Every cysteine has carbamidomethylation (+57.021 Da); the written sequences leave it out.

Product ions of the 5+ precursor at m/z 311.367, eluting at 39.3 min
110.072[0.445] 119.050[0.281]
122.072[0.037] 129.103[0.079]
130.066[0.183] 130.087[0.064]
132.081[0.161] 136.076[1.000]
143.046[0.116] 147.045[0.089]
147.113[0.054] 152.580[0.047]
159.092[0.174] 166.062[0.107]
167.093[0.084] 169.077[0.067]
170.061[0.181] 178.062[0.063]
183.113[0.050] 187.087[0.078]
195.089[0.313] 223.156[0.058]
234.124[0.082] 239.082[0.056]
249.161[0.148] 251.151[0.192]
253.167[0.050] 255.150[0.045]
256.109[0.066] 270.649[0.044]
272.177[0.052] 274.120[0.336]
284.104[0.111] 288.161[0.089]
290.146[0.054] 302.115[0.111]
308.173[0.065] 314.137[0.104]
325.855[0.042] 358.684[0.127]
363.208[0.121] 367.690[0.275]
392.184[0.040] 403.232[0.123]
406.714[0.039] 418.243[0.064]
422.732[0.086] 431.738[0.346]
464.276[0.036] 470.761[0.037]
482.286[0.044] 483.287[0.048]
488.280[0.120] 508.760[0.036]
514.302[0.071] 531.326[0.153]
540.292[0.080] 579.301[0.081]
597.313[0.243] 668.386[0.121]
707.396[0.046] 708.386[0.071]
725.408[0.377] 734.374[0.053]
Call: YLDWIHGHIRDK (prob. 0.99)
Modified residues: none
Formula: C72H105N21O18
Explained intensity: 60%
From protein: Vitamin K-dependent protein C (PROC, P04070)
Stretches of unproven order: Y1-D3, R10-D11
Matched peaks: immonium H 110.072, y1-H2O+ 129.103, y1-NH3+ 130.087, immonium Y 136.076, y1+ 147.113, immonium W 159.092, HG-CO internal 167.093, HG internal 195.089, IH-CO internal 223.156, a2+ 249.161, IH internal 251.151, DW-CO internal 274.120, y7+++ 288.161, DW internal 302.115, IHG internal 308.173, y8+++ 325.855, y6++ 363.208, b3+ 392.184, y3+ 418.243, y7-H2O++ 422.732, y7++ 431.738, GHIR internal 464.276, y8++ 488.280, y4-NH3+ 514.302, y4+ 531.326, y5+ 668.386, y6-H2O+ 707.396, y6-NH3+ 708.386, y6+ 725.408

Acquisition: The sample derives from Homo sapiens. Protease used: trypsin. Ion dissociation was performed by HCD.